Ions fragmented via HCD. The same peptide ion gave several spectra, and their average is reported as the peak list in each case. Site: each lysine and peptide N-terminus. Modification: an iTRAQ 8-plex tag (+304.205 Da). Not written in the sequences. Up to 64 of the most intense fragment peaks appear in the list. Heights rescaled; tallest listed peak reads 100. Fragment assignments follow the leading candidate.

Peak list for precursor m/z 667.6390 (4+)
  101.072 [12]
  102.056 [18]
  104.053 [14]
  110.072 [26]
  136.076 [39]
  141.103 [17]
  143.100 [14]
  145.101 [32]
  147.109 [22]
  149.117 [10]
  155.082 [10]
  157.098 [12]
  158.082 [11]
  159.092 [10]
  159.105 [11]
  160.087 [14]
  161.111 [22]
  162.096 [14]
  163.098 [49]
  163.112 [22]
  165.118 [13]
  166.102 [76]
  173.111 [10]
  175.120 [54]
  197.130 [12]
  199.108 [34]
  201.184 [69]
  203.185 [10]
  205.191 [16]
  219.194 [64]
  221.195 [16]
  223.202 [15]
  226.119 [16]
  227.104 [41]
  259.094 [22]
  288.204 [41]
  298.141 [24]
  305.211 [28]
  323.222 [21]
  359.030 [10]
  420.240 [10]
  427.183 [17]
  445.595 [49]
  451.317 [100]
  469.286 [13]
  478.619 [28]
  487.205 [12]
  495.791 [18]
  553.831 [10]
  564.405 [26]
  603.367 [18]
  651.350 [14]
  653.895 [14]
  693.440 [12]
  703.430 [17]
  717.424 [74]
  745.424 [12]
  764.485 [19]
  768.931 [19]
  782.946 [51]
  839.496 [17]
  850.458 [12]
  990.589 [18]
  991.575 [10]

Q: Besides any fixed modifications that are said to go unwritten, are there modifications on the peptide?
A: No.

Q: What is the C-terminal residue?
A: Lysine (K).

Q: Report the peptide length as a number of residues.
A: 15 residues long.

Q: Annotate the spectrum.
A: y1+ +K at 451.317; y2+ +I at 564.405; y3+ +E at 693.440; y4+ +A at 764.485; y6+ +PE at 990.589; y6++ at 495.791; b4++ at 553.831; b5++ +V at 603.367; b6+++ +E at 445.595; b7++ +V at 717.424; b7+++ at 478.619; b8++ +M at 782.946; b9++ +I at 839.496; int. PEA at 298.141; int. PEAE at 427.183; immonium E at 102.056; immonium M at 104.053; immonium H at 110.072; tag ion at 305.211

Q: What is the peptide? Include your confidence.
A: MKHTVEVMIPEAEIK
ID confidence: confident, 99%

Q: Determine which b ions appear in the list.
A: b4, b5, b6, b7, b8 and b9.

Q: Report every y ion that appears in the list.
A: y1, y2, y3, y4 and y6.

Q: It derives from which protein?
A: Hypoxanthine phosphoribosyltransferase (hpt, P0A9M2), residues 1 to 15.

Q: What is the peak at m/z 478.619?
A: m/z 478.619 is b7+++: the first 7 residues (MKHTVEV), charge 3+.